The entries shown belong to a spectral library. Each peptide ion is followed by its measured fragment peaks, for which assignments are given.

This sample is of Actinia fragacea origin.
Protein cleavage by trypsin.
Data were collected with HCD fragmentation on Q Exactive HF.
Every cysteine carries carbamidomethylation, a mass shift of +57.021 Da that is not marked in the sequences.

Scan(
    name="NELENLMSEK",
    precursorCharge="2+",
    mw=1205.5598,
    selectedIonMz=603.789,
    mz=np.array([102.056,127.051,129.103,130.087,147.113,155.045,159.092,172.072,187.145,199.072,215.140,216.098,226.083,227.114,244.093,245.125,255.109,273.120,278.154,323.172,340.198,341.182,357.177,359.194,363.188,464.233,494.227,545.272,721.354,722.359,735.387,822.418,833.390,850.394,851.399,935.503,963.484,964.484,1036.552,1103.512]),
    rel=np.array([23.3,20.3,22.1,18.1,47.4,22.1,18.3,73.4,33.0,24.9,18.4,60.3,29.4,19.4,63.9,10.9,55.1,62.8,35.0,15.0,12.8,30.6,26.4,12.0,35.6,53.6,16.6,16.5,10.8,19.9,38.1,100.0,12.6,13.4,39.5,26.4,10.5,51.5,12.4,16.5]),
    assignment=["imm. E","","y1-H2O","y1-NH3","y1","","","","","","","a2","b2-H2O","","b2","","","","","","","","b3","","y3","","y4","","y6","","","","","y7","","","y8","","",""]
)
ID confidence: 0.99

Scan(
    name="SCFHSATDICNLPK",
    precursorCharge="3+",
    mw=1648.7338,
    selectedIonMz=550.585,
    mz=np.array([105.066,110.071,120.081,129.102,130.086,131.081,133.043,136.075,147.112,175.119,183.149,201.123,211.143,226.154,244.165,248.069,275.079,285.134,294.180,324.155,357.247,388.164,409.242,437.238,453.674,471.291,493.252,512.208,522.329,532.196,631.321,637.316,659.274,744.406,800.379,807.345,859.430,888.324,906.337,1019.414]),
    rel=np.array([41.4,30.9,20.4,75.2,17.0,14.9,24.2,32.7,37.4,12.7,17.5,15.5,13.5,17.5,100.0,23.4,31.5,23.4,41.1,10.1,11.3,26.8,11.2,54.1,10.5,15.0,10.8,11.4,24.4,16.3,67.1,12.1,15.3,24.9,34.7,11.5,15.6,12.0,58.2,10.2]),
    assignment=["","imm. H","imm. F","y1-H2O","y1-NH3","","imm. C(cam)","","y1","","internal LP-CO","","internal LP","y2-H2O","y2","b2","internal CN","internal FH","","","y3","internal ICN","","","b8^2","y4","","","","b4","y5","","","y6","","","y7","b8-H2O","b8","b9"]
)
ID confidence: 0.99

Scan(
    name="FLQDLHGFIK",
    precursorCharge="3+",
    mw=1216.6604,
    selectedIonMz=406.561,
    mz=np.array([101.072,103.055,110.072,120.081,129.103,130.087,131.118,136.076,147.113,177.103,180.102,201.123,205.098,233.165,242.151,244.093,251.151,260.197,261.127,261.160,301.176,342.156,343.234,357.178,449.215,455.240,464.287,470.256,470.750,477.209,534.231,570.269,601.346,653.306,680.315,681.299,714.431,794.388,811.413,829.458]),
    rel=np.array([4.0,2.5,8.1,100.0,14.3,13.9,5.1,2.9,18.5,5.1,3.4,2.7,2.7,25.9,2.0,3.9,2.1,4.1,2.8,3.6,3.5,2.9,3.1,2.6,2.4,4.0,9.4,8.5,11.4,2.8,4.0,2.0,7.0,3.1,2.3,6.5,3.4,2.5,2.1,7.5]),
    assignment=["imm. Q","","imm. H","imm. F","y1-H2O","y1-NH3","","","y1","internal GF-CO","","","internal GF","a2","internal LQ","internal QD","internal LH","y2","","b2","y5^2","internal HGF","","internal LQD","","internal LHGF","y4","y8-H2O^2","y8-NH3^2","","","","y5","","","","y6","b7-NH3","b7","y7"]
)
ID confidence: 0.99

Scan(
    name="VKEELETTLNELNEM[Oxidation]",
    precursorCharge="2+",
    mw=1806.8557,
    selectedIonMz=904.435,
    mz=np.array([102.056,129.103,136.076,147.113,159.092,166.054,213.087,216.099,226.082,228.171,244.093,259.075,277.086,295.096,305.080,357.177,373.118,374.101,375.084,391.129,392.112,409.139,486.256,487.253,505.196,522.224,568.309,599.341,728.382,811.419,829.430,912.466,930.477,1025.549,1043.562,1157.603,1221.657,1286.646,1399.734,1513.780]),
    rel=np.array([11.0,53.7,10.9,11.3,9.7,88.9,24.6,11.8,11.2,13.4,40.0,18.3,100.0,49.8,15.9,20.8,12.5,15.5,9.5,19.9,17.9,61.4,13.0,11.1,9.5,21.3,10.8,19.9,27.5,11.0,15.1,10.3,18.2,16.4,23.0,16.6,22.9,33.5,19.8,12.1]),
    assignment=["imm. E","","","","","y1","","internal NE-CO","internal NE-H2O","b2","internal NE","","y2-H2O","y2","","internal LNE","","","","y3-H2O","y3-NH3","y3","b4","","y4-NH3","y4","","b5","b6","b7-H2O","b7","b8-H2O","b8","b9-H2O","b9","b10","","b11","b12","b13"]
)
ID confidence: 0.98

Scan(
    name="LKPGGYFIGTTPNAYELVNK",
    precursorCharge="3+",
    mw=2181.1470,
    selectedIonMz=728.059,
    mz=np.array([119.082,120.081,129.103,136.076,147.113,201.124,212.103,216.099,229.119,230.114,242.187,249.160,261.156,277.156,283.141,359.156,360.225,375.167,473.309,494.239,522.236,524.278,575.245,602.351,607.325,635.321,688.324,716.401,719.339,763.416,765.416,836.453,840.970,841.475,876.416,879.466,950.495,1026.469,1047.547,1135.618]),
    rel=np.array([7.8,17.2,100.0,31.1,17.7,16.9,24.5,8.3,11.0,17.1,15.6,14.6,25.1,13.6,12.0,13.5,9.7,10.3,13.0,7.8,24.5,34.7,8.0,15.9,8.7,17.2,10.5,15.8,8.6,9.6,18.9,16.2,9.1,11.6,9.1,11.8,17.8,9.6,48.2,7.7]),
    assignment=["","imm. F","y1-H2O","imm. Y","y1","","internal PN","","","","b2","","y2","","internal PNA","","y3","internal PGGY","y4","","internal PGGYF","y9^2","internal PNAYE","y5","","internal PGGYFI","","","","b7","y6","y7","","","","","y8","","y9","b11"]
)
ID confidence: 0.99